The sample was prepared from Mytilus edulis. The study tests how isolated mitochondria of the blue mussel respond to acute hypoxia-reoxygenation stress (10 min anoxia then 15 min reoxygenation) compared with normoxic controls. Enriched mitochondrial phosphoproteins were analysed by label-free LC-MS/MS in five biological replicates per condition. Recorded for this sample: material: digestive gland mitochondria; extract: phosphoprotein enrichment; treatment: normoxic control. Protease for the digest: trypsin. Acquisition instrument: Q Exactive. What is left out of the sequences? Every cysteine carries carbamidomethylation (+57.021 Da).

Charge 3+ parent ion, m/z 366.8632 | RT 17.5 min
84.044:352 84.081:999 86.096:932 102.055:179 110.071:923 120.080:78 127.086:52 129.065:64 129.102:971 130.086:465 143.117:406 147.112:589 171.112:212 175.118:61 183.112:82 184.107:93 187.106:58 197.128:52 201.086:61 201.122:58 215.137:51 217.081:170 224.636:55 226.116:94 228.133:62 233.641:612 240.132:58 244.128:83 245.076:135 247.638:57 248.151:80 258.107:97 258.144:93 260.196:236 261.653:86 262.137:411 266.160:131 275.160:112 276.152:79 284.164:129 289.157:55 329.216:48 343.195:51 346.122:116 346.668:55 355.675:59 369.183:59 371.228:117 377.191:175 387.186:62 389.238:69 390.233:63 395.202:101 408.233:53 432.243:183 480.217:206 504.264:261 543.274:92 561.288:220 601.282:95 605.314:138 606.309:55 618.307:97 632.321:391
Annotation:
mz,ion
147.112,y1+
260.196,y2+
389.238,y3+
504.264,y4+
605.314,y5+
266.160,b2+
395.202,b3+
247.638,b4++
355.675,b6++
129.102,y1-H2O+
130.086,y1-NH3+
371.228,y3-H2O+
248.151,b2-H2O+
377.191,b3-H2O+
289.157,b5-H2O++
346.668,b6-H2O++
346.122,int TDE
84.044,imm E-H2O
84.081,imm K-NH3
86.096,imm L/I
102.055,imm E
110.071,imm H
First choice: HKEVTDELK
Confidence: high, 99%
Mass error: -3.6 ppm; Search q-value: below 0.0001; Organism: Mytilus edulis; Measured neutral mass: 1097.568 Da; Order not shown by the fragments: H1-K2